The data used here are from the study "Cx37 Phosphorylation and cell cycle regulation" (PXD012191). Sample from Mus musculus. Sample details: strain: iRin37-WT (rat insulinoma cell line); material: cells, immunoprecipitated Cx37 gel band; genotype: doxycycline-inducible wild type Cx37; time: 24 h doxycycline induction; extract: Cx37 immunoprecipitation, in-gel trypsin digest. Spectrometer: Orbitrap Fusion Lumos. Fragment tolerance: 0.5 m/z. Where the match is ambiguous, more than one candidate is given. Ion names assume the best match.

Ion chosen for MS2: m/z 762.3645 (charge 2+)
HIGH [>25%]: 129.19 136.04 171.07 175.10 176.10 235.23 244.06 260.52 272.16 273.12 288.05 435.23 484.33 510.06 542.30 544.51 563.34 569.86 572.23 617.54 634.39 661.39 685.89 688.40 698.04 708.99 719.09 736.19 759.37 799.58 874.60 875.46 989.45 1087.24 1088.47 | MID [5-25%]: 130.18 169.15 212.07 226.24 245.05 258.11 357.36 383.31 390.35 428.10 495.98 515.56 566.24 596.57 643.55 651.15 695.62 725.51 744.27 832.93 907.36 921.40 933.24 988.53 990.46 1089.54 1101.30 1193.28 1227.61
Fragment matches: no assignments
Possible peptides: unknown
Neutral mass: 1522.714 Da